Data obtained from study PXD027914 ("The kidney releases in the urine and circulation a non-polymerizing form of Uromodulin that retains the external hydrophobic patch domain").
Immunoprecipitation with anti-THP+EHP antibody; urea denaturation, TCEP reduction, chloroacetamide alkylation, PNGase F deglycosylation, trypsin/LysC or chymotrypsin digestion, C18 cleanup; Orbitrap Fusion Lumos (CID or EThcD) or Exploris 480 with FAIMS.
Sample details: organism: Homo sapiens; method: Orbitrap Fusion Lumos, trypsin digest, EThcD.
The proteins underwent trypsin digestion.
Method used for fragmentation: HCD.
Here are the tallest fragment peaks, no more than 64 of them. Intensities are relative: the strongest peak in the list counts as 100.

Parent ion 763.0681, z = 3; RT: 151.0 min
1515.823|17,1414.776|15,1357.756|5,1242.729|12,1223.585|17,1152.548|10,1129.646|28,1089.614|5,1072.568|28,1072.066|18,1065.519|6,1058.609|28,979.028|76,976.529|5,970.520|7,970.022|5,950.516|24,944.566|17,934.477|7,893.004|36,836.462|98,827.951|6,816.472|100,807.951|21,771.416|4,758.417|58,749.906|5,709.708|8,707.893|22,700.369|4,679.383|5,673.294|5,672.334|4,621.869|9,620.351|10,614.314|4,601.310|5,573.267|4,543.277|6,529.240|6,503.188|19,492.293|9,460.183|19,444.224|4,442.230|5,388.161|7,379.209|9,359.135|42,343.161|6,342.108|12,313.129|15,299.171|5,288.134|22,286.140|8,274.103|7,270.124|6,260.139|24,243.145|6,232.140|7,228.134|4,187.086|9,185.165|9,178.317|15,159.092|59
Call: [+43.0058]-TWGDLGVTGDLANKPVQLFGR
Confidence in the match: very likely, 85%
Not ruled out: anything else - long shot, 15%
Modified residues: carbamylation on the N-terminus; Calculated monoisotopic mass: 2286.1757 Da; Error: +3.0 ppm; Explained intensity: 79%; Backbone bonds with an ion: 18 of 20; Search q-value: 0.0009; Observed mass: 2286.182 Da; Residues the ladder does not order: P15-V16, G20-R21
Labelled peaks:
159.092	W immonium
228.134	internal-VQ
232.140	y2+
243.145	internal-NK
274.103	internal-TGD
286.140	internal-GDL
299.171	internal-LAN
313.129	b2-H2O+
343.161	internal-GDLG
359.135	internal-WGD
379.209	y3+
388.161	b3+
492.293	y4+
503.188	b4+
620.351	y5+
621.869	y11++
673.294	b6+
679.383	y12++
707.893	y13++
749.906	y14-NH3++
758.417	y14++
807.951	y15++
816.472	y7+
827.951	y16-NH3++
836.462	y16++
893.004	y17++
944.566	y8+
950.516	y18++
970.022	y19-H2O++
970.520	y19-NH3++
979.028	y19++
1058.609	y9+
1072.066	y20++
1072.568	y20++ M+1
1129.646	y10+
1242.729	y11+
1357.756	y12+
1414.776	y13+
1515.823	y14+